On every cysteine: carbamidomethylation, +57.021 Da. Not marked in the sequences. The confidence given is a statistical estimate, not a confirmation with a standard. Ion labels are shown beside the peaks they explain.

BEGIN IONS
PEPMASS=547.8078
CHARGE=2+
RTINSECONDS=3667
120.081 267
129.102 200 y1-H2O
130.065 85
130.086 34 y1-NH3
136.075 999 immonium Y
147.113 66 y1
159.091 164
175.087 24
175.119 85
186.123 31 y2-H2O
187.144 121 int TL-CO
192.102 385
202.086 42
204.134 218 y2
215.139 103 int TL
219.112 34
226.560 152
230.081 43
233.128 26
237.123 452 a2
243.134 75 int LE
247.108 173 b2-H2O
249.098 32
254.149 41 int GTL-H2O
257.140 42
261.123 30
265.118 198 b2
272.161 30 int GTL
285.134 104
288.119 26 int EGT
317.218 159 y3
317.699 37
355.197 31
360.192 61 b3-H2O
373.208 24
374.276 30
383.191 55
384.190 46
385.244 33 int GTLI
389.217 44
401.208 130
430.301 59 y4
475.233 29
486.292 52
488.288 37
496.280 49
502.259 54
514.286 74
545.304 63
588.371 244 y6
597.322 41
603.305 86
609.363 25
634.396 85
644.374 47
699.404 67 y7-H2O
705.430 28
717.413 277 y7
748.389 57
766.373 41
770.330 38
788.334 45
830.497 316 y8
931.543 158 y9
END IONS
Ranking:
- YTLEGTLIGK - 0.99
Modified residues: none | Elemental formula: C50H83N11O16 | Monoisotopic mass: 1093.6019 Da | Protein: Amino acid/amide ABC transporter substrate-binding protein, HAAT family (Ferpe_0633, H9UB69) | Specificity: one end was not made by the enzyme | Residues whose order the peaks leave open: G5-T6

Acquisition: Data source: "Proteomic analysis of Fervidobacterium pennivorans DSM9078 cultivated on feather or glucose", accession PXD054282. The material is from Fervidobacterium pennivorans DSM 9078. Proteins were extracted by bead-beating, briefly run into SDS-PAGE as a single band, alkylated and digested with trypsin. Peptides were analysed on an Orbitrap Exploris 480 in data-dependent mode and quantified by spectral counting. Experimental condition: strain: DSM 9078; genome: CP003260. Cleavage enzyme: trypsin. For these measurements the instrument was Orbitrap Exploris 480.